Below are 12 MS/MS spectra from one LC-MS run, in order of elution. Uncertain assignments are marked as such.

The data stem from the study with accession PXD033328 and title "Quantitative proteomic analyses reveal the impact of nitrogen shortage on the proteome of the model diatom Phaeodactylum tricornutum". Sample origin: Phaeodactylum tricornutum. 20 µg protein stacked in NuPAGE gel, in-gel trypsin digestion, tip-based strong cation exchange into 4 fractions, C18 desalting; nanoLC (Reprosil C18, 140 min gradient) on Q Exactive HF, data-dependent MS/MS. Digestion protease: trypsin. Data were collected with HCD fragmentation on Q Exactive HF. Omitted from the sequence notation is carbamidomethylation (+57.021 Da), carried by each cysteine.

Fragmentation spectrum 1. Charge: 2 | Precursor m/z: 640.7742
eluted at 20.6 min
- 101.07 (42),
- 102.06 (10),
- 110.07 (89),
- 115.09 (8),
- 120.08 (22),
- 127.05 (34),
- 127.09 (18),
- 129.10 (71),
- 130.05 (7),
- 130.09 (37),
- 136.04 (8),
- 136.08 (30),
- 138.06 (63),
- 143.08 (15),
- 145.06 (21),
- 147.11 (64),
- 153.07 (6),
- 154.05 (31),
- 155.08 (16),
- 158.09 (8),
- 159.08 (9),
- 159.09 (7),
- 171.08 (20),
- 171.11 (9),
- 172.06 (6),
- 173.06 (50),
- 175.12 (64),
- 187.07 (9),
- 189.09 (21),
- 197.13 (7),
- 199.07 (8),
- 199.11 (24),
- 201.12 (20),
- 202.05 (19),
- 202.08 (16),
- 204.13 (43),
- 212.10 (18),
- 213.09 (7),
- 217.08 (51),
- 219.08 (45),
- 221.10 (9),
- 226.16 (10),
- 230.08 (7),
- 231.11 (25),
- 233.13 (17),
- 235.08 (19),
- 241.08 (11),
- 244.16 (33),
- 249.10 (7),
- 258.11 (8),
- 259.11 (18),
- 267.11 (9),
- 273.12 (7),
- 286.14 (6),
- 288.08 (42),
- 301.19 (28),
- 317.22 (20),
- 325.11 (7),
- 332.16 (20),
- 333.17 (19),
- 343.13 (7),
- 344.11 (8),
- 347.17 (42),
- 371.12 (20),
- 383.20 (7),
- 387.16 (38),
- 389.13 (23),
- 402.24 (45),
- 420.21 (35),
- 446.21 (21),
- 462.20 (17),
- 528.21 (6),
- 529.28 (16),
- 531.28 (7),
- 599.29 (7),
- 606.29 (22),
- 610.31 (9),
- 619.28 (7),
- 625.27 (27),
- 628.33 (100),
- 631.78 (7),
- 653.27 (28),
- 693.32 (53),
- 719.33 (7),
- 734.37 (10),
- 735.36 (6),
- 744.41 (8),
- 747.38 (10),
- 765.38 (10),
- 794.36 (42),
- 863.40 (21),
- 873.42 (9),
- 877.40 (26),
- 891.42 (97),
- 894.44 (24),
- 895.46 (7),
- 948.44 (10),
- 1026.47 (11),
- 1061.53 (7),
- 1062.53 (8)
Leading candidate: GDDTPTSWSGEK via the M+1 peak
ID confidence: high
Other candidates: none
Modifications: none; Share of listed intensity explained: 32%; Precursor neutral mass: 1279.534 Da (M+1 peak); Order not shown by the fragments: G1-D2, G10-E11
Annotated peaks: 102.06 is imm(E), 129.10 is y1-H2O, 130.09 is y1-NH3, 145.06 is a2, 147.11 is y1, 159.09 is imm(W), 173.06 is b2, 286.14 is internal PTS, 288.08 is b3, 333.17 is y3, 347.17 is y6 2+, 371.12 is b4-H2O, 389.13 is b4, 420.21 is y4, 446.21 is y8 2+, 462.20 is internal TSWS, 606.29 is y5, 693.32 is y6, 794.36 is y7, 873.42 is y8-H2O, 891.42 is y8

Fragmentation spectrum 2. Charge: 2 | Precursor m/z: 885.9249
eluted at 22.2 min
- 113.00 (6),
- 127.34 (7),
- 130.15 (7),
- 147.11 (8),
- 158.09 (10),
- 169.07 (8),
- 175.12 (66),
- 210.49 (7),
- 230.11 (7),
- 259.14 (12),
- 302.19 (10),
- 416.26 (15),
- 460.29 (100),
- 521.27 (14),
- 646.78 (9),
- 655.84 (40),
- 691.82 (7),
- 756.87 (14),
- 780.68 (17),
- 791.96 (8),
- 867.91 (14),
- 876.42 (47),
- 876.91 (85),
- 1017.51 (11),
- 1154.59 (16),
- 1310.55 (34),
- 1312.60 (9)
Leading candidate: QESDRHEEALDAITR via the M+1 peak
ID confidence: fairly high
Other candidates: none
Modifications: none; Share of listed intensity explained: 77%; Precursor neutral mass: 1769.835 Da (M+1 peak); Order not shown by the fragments: Q1-E2, S3-D4, E7-D11, A12-T14
Annotated peaks: 158.09 is y1-NH3, 175.12 is y1, 230.11 is a2, 259.14 is y2-NH3, 460.29 is y4, 646.78 is b11-H2O 2+, 655.84 is y11 2+, 756.87 is y13 2+, 876.42 is precursor-H2O 2+, 876.91 is precursor-NH3 2+, 1017.51 is y9, 1154.59 is y10, 1310.55 is b11

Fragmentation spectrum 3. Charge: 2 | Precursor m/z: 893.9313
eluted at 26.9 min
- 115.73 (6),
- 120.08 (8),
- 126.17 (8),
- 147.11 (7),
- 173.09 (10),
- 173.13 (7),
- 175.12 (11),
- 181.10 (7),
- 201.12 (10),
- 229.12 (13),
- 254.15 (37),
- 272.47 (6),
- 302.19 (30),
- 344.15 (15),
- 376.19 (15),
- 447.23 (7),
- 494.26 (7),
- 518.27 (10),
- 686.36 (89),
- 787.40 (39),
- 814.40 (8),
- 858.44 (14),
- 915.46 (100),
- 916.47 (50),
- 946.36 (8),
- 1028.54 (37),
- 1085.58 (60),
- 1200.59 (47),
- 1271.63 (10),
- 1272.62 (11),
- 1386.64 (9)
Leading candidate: ATVEDAN(deam)GLGAAPTAASGGR
ID confidence: high
Other candidates: none
Modifications: deamidation on N7; Mass error: -0.7 ppm; Share of listed intensity explained: 65%; Precursor neutral mass: 1785.848 Da; Order not shown by the fragments: A1-T2, V3-E4, A12-T14, S17-G19
Annotated peaks: 173.09 is b2, 173.13 is internal TV-CO, 175.12 is y1, 201.12 is internal TV, 229.12 is internal VE, 254.15 is b3-H2O, 344.15 is internal VED, 376.19 is y4, 447.23 is y5, 518.27 is y6, 787.40 is y9, 858.44 is y10, 915.46 is y11, 1028.54 is y12, 1085.58 is y13, 1200.59 is y14, 1271.63 is y15, 1386.64 is y16

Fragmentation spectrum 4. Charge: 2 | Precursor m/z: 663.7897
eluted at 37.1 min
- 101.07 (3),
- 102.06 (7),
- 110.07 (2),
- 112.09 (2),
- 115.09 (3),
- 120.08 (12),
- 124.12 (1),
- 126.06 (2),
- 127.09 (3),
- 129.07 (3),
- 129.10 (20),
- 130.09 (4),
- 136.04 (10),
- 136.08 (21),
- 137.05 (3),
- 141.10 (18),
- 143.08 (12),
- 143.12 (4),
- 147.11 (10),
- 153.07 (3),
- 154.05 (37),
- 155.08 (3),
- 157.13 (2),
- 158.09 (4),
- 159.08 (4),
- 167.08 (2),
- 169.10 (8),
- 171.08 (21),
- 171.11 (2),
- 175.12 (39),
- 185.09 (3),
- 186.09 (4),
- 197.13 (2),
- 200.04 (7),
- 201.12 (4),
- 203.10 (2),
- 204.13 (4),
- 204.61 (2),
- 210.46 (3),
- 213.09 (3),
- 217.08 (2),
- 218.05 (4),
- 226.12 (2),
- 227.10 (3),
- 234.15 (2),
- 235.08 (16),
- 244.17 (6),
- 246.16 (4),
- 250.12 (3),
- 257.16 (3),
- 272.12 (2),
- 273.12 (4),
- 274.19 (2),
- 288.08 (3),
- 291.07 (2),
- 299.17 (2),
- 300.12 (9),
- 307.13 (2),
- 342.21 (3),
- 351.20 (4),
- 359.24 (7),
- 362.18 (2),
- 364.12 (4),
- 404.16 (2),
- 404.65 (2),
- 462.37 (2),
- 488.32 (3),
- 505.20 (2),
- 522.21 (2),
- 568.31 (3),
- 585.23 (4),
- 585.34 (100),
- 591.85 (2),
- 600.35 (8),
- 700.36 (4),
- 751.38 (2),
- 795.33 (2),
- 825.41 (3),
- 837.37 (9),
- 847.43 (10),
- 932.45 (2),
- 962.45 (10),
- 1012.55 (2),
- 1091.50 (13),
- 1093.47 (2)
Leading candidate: SM(ox)EDFDPEIAR via the M+1 peak
ID confidence: high
Other candidates: none
Modifications: oxidation on M2; Share of listed intensity explained: 46%; Precursor neutral mass: 1325.565 Da (M+1 peak); Order not shown by the fragments: S1-M2, P7-E8
Annotated peaks: 102.06 is imm(E), 112.09 is imm(R-NH3), 120.08 is imm(F), 158.09 is y1-NH3, 171.08 is b2-CH4SO, 175.12 is y1, 235.08 is b2, 246.16 is y2, 300.12 is b3-CH4SO, 342.21 is y3-NH3, 359.24 is y3, 364.12 is b3, 568.31 is y5-NH3, 585.34 is y5, 700.36 is y6, 847.43 is y7, 962.45 is y8, 1091.50 is y9

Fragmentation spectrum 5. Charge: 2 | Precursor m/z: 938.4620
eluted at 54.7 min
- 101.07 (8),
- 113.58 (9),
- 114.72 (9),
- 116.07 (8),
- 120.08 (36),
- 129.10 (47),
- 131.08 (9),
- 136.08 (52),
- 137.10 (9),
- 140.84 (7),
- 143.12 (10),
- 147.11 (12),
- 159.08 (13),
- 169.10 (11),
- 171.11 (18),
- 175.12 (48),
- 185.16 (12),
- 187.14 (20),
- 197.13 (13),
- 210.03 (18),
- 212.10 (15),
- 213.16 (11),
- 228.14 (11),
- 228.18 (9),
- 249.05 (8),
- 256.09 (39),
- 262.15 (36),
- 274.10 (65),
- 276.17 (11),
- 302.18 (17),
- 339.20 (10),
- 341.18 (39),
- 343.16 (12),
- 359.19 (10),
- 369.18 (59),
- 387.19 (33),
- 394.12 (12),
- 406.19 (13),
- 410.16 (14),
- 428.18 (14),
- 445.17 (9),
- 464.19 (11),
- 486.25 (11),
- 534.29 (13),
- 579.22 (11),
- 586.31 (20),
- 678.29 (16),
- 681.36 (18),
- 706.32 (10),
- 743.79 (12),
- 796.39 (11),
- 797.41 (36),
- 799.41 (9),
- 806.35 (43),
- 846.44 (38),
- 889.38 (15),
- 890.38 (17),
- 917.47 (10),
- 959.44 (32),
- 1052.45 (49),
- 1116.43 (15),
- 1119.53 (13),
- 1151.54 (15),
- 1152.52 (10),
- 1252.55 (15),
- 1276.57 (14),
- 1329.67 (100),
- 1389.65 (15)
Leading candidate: GDTIVLTTDYDFKGDSK via the M+1 peak
ID confidence: high
Other candidates: none
Modifications: none; Share of listed intensity explained: 35%; Precursor neutral mass: 1874.909 Da (M+1 peak); Order not shown by the fragments: G1-T3, T7-D9, G14-S16
Annotated peaks: 120.08 is imm(F), 129.10 is y1-H2O, 136.08 is imm(Y), 147.11 is y1, 256.09 is b3-H2O, 274.10 is b3, 359.19 is a4, 369.18 is b4-H2O, 387.19 is b4, 394.12 is internal DYD, 406.19 is y4, 486.25 is b5, 534.29 is y5, 681.36 is y6, 796.39 is y7, 959.44 is y8, 1276.57 is y11, 1389.65 is y12

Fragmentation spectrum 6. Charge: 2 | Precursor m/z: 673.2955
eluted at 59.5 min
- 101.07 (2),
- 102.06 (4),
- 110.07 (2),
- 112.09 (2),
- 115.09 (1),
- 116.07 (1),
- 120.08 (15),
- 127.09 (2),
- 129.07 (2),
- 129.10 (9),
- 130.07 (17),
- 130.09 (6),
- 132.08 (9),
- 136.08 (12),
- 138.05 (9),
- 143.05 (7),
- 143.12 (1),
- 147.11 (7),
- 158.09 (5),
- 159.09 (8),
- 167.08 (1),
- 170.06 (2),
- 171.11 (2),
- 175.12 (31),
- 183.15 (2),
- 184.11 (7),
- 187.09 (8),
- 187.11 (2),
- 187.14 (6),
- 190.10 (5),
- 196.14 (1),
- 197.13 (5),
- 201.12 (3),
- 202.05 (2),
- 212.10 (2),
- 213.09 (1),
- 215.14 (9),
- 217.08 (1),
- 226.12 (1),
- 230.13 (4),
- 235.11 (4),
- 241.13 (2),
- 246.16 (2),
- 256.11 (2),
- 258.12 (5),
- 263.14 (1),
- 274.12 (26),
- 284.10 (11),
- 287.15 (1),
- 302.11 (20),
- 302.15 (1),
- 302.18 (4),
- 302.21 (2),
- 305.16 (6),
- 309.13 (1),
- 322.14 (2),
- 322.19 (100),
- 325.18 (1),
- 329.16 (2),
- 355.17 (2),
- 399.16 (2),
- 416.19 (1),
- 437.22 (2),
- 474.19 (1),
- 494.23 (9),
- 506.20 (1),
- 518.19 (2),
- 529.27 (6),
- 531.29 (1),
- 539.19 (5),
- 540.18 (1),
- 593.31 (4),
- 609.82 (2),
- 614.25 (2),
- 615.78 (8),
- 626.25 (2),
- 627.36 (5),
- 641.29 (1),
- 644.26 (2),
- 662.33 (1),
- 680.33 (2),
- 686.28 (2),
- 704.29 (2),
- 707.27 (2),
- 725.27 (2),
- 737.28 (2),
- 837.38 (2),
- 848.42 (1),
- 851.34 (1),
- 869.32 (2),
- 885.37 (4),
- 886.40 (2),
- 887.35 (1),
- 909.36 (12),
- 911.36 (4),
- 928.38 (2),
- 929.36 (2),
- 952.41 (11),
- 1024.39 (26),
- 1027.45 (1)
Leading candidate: DWVGGESVGDFR with a sodium ion in place of a proton (+21.982 Da) (unlocalised)
ID confidence: fairly high
Other candidates: none
Precursor neutral mass: 1344.576 Da
Annotated peaks: 112.09 is imm(R-NH3), 120.08 is imm(F), 158.09 is y1-NH3, 159.09 is imm(W), 175.12 is y1, 187.11 is internal SV, 274.12 is a2, 284.10 is b2-H2O, 302.11 is b2, 305.16 is y2-NH3, 322.19 is y2, 437.22 is y3, 494.23 is y4, 593.31 is y5, 615.78 is y11 2+, 662.33 is y6-H2O, 680.33 is y6, 909.36 is b9, 928.38 is y9-NH3, 1024.39 is b10, 1027.45 is y10-NH3

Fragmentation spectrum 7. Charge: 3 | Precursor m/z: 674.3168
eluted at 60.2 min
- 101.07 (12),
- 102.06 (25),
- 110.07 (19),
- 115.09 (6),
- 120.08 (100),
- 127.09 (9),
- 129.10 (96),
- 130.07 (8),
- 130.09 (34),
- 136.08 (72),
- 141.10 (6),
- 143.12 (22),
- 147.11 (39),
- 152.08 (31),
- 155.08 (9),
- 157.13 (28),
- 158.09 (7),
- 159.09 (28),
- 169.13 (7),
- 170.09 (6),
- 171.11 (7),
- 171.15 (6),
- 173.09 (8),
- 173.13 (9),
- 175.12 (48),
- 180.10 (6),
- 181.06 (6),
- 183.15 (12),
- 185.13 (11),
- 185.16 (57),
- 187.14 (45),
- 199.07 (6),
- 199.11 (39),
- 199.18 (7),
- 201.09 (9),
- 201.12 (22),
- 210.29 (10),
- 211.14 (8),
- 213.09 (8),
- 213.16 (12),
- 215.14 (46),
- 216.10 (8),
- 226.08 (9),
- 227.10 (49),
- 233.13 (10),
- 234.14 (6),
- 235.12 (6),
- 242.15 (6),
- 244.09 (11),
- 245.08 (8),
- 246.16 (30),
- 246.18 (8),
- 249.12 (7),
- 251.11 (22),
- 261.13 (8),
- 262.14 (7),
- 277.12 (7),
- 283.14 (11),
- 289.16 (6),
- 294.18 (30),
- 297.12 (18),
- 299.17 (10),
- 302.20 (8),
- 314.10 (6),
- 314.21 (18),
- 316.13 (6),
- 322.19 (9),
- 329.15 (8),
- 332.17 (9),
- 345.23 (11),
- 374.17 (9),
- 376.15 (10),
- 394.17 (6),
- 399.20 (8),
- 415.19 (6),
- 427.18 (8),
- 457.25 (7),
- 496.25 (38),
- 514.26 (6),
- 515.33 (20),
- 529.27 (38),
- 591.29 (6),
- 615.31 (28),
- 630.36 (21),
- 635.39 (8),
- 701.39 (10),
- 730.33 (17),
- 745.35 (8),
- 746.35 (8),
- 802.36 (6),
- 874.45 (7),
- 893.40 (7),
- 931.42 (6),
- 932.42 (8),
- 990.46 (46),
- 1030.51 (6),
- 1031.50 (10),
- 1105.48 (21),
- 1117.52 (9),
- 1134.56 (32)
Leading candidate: IPEFENGKDPYDTGYFK via the M+1 peak
ID confidence: fairly high
Other candidates: none
Modifications: none; Share of listed intensity explained: 34%; Precursor neutral mass: 2019.929 Da (M+1 peak); Order not shown by the fragments: I1-P2, E3-N6, G7-K8, Y11-D12
Annotated peaks: 102.06 is imm(E), 120.08 is imm(F), 129.10 is y1-H2O, 130.09 is y1-NH3, 136.08 is imm(Y), 147.11 is y1, 183.15 is a2, 211.14 is b2, 249.12 is y4-NH3 2+, 294.18 is y2, 374.17 is internal PEF, 376.15 is internal DPY, 415.19 is internal NGKD, 457.25 is y3, 514.26 is y4, 615.31 is y5, 730.33 is b6, 893.40 is y7, 990.46 is y8, 1105.48 is y9

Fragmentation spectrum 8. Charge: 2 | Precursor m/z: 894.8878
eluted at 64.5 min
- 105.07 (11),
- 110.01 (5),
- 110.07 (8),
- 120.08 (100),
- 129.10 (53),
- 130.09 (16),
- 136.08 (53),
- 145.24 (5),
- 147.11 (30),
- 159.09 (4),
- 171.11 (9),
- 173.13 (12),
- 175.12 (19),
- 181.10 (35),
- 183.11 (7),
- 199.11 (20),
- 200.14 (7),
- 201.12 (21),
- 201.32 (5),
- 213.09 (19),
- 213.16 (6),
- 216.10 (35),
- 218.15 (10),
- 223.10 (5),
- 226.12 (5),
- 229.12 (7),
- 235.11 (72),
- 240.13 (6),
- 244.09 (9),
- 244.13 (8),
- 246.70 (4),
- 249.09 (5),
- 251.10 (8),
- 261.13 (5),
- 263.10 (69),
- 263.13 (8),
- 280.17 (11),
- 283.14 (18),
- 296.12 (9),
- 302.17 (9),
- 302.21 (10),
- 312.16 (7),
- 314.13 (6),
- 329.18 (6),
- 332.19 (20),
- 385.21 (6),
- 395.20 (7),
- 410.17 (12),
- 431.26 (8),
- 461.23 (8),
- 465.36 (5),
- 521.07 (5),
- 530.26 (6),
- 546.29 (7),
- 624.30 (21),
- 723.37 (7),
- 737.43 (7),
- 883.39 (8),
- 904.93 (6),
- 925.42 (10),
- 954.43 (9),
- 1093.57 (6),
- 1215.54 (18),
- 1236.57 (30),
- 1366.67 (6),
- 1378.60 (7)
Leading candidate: DFFYSSSACVYNEAK via the M+1 peak
ID confidence: high
Other candidates: none
Modifications: only the fixed ones; Share of listed intensity explained: 57%; Precursor neutral mass: 1787.761 Da (M+1 peak); Order not shown by the fragments: D1-F2, A8-C9, N12-E13
Annotated peaks: 120.08 is imm(F), 129.10 is y1-H2O, 130.09 is y1-NH3, 136.08 is imm(Y), 147.11 is y1, 200.14 is y2-H2O, 201.12 is y2-NH3, 216.10 is internal NE-CO, 218.15 is y2, 235.11 is a2, 244.09 is internal NE, 251.10 is internal YS, 263.10 is b2, 329.18 is y3-H2O, 410.17 is b3, 461.23 is y4, 624.30 is y5, 723.37 is y6, 954.43 is y8, 1215.54 is y11, 1378.60 is y12

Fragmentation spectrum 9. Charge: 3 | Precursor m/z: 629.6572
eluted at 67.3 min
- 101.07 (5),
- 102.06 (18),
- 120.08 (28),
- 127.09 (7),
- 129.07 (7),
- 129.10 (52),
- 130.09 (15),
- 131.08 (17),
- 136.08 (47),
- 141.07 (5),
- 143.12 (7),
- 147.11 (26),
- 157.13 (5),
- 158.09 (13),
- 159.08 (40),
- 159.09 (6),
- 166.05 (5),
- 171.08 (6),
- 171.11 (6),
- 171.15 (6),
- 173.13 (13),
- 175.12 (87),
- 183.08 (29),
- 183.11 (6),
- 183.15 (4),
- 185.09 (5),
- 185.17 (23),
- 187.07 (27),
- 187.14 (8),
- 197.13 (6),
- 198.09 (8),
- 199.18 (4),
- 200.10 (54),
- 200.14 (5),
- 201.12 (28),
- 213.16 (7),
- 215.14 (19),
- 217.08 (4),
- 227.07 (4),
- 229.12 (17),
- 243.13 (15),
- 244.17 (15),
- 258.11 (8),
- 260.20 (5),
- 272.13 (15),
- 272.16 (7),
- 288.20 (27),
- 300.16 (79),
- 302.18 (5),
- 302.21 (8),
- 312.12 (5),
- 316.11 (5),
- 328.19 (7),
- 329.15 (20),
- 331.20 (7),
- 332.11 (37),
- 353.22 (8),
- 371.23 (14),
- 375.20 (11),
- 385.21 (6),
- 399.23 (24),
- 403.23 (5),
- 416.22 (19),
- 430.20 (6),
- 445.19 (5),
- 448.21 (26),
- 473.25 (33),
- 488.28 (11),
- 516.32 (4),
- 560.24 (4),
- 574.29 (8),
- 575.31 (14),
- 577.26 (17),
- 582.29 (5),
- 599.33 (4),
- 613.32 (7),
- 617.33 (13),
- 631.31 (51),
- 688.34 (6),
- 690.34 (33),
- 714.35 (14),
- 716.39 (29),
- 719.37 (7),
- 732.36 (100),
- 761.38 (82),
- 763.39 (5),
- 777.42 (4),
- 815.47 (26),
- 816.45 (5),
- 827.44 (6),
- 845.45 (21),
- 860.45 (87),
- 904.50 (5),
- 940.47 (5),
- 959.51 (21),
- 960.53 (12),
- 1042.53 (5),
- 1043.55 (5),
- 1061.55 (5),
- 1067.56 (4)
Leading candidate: AQELGVDLNTITGTGPSGR via the M+1 peak
ID confidence: high
Other candidates: none
Modifications: none; Share of listed intensity explained: 35%; Precursor neutral mass: 1885.950 Da (M+1 peak); Order not shown by the fragments: A1-Q2, L4-N9, P16-G18
Annotated peaks: 101.07 is imm(Q), 102.06 is imm(E), 158.09 is y1-NH3, 175.12 is y1, 183.08 is b2-NH3, 200.10 is b2, 272.13 is internal GVD, 272.16 is internal ITG, 300.16 is internal ELG, 312.12 is b3-NH3, 328.19 is internal VDL, 329.15 is b3, 385.21 is internal LGVD, 416.22 is y4, 473.25 is y5, 574.29 is y6, 631.31 is y7, 714.35 is y8-H2O, 732.36 is y8, 827.44 is y9-H2O, 845.45 is y9, 940.47 is b9, 1042.53 is y11-H2O

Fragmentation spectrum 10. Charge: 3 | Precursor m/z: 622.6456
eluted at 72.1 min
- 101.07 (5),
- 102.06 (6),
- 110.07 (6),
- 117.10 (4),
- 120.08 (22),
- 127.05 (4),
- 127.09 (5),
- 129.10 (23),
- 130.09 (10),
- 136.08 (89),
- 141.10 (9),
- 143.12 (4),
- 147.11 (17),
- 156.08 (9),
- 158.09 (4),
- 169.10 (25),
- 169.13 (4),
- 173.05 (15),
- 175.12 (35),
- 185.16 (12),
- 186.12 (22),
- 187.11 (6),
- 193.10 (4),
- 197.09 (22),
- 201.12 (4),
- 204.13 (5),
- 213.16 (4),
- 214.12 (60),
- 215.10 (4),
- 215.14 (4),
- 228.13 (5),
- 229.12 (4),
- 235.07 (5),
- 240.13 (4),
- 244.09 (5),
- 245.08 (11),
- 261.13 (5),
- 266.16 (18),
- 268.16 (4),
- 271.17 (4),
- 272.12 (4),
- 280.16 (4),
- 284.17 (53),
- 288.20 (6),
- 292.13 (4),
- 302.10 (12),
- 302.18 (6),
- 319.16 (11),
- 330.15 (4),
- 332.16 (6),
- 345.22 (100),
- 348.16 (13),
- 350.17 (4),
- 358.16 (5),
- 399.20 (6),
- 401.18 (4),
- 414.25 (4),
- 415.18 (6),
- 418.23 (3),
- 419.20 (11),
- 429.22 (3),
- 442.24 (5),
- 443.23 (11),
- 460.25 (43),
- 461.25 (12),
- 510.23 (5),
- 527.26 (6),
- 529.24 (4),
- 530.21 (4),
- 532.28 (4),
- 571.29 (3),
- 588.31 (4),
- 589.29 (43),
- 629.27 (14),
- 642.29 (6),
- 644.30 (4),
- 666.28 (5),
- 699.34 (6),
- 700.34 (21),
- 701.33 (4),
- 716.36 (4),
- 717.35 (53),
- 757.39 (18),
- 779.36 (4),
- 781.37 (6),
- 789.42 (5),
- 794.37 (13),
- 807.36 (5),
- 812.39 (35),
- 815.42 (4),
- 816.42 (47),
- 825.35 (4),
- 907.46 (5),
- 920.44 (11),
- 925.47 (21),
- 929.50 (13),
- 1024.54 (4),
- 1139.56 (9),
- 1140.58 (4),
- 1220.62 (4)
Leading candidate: VNVGDELDVIGLDQN(deam)HK
ID confidence: high
Other candidates: none
Modifications: deamidation on N15; Mass error: -0.9 ppm; Share of listed intensity explained: 29%; Precursor neutral mass: 1864.915 Da; Order not shown by the fragments: V1-N2, V3-L7, G11-D13
Annotated peaks: 101.07 is imm(Q), 102.06 is imm(E), 110.07 is imm(H), 129.10 is y1-H2O, 130.09 is y1-NH3, 147.11 is y1, 186.12 is a2, 197.09 is b2-NH3, 214.12 is b2, 266.16 is y2-H2O, 272.12 is internal VGD, 284.17 is y2, 302.10 is internal GDE, 358.16 is internal DEL, 399.20 is y3, 415.18 is internal GDEL, 510.23 is y4-NH3, 527.26 is y4, 812.39 is y7, 907.46 is y8-H2O, 925.47 is y8, 1024.54 is y9, 1139.56 is y10

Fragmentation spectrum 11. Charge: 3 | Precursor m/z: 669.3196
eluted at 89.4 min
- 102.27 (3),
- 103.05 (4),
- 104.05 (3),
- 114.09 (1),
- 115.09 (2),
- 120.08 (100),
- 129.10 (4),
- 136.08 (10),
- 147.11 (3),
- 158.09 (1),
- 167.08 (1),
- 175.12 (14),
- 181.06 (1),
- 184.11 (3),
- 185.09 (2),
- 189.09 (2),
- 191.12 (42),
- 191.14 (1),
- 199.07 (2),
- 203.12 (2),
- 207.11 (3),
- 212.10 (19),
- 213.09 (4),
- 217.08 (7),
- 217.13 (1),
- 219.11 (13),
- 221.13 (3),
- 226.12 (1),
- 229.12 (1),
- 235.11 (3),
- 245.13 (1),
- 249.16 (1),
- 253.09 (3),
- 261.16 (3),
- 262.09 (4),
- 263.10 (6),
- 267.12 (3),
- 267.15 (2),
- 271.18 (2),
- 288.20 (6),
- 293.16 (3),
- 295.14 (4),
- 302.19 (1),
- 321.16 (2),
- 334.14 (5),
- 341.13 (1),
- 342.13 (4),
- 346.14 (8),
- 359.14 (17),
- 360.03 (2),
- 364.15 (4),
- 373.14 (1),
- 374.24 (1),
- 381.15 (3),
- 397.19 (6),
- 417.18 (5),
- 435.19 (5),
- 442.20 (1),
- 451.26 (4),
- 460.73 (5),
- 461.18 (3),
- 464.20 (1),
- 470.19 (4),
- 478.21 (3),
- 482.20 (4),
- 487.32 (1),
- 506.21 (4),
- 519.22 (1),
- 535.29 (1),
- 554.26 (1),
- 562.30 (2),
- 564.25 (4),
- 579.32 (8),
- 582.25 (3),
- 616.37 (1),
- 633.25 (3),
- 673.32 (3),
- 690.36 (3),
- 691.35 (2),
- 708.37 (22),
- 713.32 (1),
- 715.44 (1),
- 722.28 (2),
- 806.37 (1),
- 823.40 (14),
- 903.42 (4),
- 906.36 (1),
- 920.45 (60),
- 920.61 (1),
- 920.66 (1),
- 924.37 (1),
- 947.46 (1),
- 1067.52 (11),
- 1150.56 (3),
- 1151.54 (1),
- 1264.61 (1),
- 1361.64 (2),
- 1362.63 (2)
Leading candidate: DHQTPEDTMSFVELLNK via the M+2 peak
ID confidence: high
Other candidates: none
Modifications: none; Share of listed intensity explained: 26%; Precursor neutral mass: 2004.937 Da (M+2 peak); Order not shown by the fragments: D1-H2, P5-T8, M9-F11
Annotated peaks: 104.05 is imm(M), 120.08 is imm(F), 129.10 is y1-H2O, 147.11 is y1, 253.09 is b2, 261.16 is y2, 342.13 is internal PED, 346.14 is b6-NH3 2+, 374.24 is y3, 381.15 is b3, 482.20 is b4, 487.32 is y4, 616.37 is y5, 715.44 is y6, 906.36 is b8-H2O, 924.37 is b8

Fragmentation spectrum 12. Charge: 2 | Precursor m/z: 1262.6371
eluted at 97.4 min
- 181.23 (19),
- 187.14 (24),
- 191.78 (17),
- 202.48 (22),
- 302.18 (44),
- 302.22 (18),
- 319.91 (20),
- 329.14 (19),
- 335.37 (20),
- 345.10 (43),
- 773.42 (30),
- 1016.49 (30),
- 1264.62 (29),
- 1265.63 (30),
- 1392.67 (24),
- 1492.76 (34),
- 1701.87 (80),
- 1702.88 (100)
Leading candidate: TIDNDVYPIVQTFGADTAAVQGAR via the M+2 peak
ID confidence: low
Other candidates: none
Precursor neutral mass: 2523.260 Da (M+2 peak)
Annotated peaks: 187.14 is a2, 329.14 is internal NDV, 773.42 is y8, 1016.49 is y11, 1264.62 is y13, 1265.63 is y13 13C, 1392.67 is y14, 1701.87 is y17, 1702.88 is y17 13C